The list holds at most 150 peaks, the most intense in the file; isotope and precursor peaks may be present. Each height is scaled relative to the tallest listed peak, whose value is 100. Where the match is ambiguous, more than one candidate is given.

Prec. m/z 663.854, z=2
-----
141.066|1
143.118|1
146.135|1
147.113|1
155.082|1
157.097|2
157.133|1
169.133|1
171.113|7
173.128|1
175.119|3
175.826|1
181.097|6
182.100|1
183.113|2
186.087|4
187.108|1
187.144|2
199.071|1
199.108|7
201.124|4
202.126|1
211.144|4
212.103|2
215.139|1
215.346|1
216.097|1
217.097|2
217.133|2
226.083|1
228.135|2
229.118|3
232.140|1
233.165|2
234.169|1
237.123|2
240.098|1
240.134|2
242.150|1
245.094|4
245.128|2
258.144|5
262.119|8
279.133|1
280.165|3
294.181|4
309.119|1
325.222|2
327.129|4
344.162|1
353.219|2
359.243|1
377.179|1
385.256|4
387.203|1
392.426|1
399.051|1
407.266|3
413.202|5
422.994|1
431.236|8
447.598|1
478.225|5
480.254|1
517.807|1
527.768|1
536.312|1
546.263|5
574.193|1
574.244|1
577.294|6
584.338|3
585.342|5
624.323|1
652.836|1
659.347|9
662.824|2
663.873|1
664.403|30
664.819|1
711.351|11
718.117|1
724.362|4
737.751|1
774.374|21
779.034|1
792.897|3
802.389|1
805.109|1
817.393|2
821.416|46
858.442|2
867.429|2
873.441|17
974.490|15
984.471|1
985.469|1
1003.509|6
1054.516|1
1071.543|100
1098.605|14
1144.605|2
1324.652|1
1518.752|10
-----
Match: VGVPTVDLDAQGR
Match confidence: confident
Modifications: none
Molecular formula: C56H95N17O20
Monoisotopic mass: 1325.6939 Da
Intensity explained: 49%
Backbone bonds with an ion: 10 of 12
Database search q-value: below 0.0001
Organism: Mus musculus
Precursor neutral mass: 1325.693 Da
Stretches of unproven order: V1-G2, A10-Q11
Fragment annotation:
b2	157.097
internal PT-CO	171.113
internal TV-CO	173.128
y1	175.119
internal PT-H2O	181.097
internal PT-H2O M+1	182.100
internal TV-H2O	183.113
internal QG	186.087
internal PT	199.108
internal TV	201.124
internal TV M+1	202.126
internal DL	229.118
y2	232.140
a4	325.222
b4	353.219
internal PTVD	413.202
y4	431.236
y5	546.263
y11-NH3++	577.294
y6	659.347
y7	774.374
y8	873.441
y9	974.490
y10-NH3	1054.516
y10	1071.543

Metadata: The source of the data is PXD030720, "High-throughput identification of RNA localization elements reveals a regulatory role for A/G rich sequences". The sample is from Mus musculus. Sample conditions: material: RNA pull-down eluate from differentiated neuronal cell lysate; extract: desthiobiotinylated RNA affinity purification. Proteolysis: trypsin. Mass spectrometer: Q Exactive HF. Charge deconvolution was applied to those fragments whose charge was readable.